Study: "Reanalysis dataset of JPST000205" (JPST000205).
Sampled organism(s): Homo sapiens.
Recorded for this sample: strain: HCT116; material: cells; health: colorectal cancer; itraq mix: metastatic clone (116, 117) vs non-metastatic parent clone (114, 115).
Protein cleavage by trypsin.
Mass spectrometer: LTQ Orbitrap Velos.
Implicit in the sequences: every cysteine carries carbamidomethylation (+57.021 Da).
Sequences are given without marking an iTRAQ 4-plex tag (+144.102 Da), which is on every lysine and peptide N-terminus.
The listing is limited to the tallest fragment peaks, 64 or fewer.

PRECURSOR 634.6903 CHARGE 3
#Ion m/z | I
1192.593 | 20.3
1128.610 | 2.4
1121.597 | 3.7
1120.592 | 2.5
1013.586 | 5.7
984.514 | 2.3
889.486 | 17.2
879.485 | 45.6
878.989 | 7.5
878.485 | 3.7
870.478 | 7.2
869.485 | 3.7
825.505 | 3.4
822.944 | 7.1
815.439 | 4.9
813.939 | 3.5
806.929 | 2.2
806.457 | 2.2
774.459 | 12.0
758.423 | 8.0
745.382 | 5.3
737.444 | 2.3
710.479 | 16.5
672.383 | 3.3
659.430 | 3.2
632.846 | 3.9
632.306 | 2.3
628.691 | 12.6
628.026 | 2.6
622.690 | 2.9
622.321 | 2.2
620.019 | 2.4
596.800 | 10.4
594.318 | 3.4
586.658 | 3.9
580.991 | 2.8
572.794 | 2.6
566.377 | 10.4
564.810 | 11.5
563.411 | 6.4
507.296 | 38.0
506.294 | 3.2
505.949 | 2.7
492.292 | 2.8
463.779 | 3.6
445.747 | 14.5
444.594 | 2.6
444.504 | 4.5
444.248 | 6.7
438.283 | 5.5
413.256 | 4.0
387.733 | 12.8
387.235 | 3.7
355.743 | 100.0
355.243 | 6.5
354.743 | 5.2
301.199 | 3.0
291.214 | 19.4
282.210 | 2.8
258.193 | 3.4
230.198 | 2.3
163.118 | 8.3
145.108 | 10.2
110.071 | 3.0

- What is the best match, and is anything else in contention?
  1. LEKDDSTDFKK, near certain

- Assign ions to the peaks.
  355.743 is y3^2; 507.296 is y6^2; 1192.593 is b8; 291.214 is y1; 889.486 is b5; 710.479 is y3; 387.733 is b4^2; 628.691 is precursor-18^3; 774.459 is b4; 564.810 is y7^2; 596.800 is b8^2; 145.108 is tag ion; 758.423 is y9^2; 822.944 is y10^2; 563.411 is y2; 1013.586 is y6; 413.256 is y4^2; 387.235 is b2; 463.779 is y5^2; 813.939 is y10-18^2; 258.193 is b1; 825.505 is y4; 659.430 is b3; 282.210 is y2^2; 505.949 is y9^3; 1128.610 is y7; 230.198 is a1; 622.321 is y8^2